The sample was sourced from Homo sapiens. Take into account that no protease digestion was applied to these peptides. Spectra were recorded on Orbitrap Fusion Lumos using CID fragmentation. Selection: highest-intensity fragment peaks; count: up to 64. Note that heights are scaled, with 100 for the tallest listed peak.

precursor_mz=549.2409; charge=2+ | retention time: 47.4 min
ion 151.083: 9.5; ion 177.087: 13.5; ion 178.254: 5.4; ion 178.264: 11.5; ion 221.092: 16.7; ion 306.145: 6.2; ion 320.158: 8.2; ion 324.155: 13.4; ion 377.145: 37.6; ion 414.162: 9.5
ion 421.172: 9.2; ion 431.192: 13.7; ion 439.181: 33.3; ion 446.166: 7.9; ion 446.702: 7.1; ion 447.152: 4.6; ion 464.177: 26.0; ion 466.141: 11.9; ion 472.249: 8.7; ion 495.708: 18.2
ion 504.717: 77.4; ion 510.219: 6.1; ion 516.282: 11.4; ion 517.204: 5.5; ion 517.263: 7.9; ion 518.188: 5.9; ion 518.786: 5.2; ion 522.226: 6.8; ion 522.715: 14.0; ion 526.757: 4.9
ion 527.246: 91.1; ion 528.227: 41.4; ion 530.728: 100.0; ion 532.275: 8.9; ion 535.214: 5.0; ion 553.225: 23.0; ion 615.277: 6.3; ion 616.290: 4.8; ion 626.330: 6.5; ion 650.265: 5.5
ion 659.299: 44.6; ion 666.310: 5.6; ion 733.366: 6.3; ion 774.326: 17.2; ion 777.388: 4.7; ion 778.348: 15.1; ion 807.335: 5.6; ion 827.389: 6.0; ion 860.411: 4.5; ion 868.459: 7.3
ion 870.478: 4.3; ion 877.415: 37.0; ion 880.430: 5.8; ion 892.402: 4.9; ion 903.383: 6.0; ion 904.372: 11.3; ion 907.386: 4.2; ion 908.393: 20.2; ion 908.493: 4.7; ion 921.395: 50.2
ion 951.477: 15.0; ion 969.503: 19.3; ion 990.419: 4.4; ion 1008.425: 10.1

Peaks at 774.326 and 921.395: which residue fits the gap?
The observed gap, 147.069, agrees with the residue mass of phenylalanine (F), 147.068.

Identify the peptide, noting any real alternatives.
ETSNINDFSA
Chance of being right: 0.99

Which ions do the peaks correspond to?
y2 = 177.087 | y3 = 324.155 | y4 = 439.181 | y5 = 553.225 | y6 = 666.310 | b6 = 659.299 | b7 = 774.326 | b8 = 921.395 | b9 = 1008.425 | y3-H2O = 306.145 | y4-H2O = 421.172 | y5-H2O = 535.214 | b4-H2O = 414.162 | b5-H2O = 527.246 | b5-NH3 = 528.227 | b8-H2O = 903.383 | b8-NH3 = 904.372 | b9-H2O = 990.419 | internal NDF = 377.145 | internal NDFS = 464.177

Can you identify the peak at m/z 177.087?
The peak at m/z 177.087 comes from y2, that is, the last 2 residues (SA), charge 1+.

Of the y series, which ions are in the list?
y2, y3, y4, y5 and y6.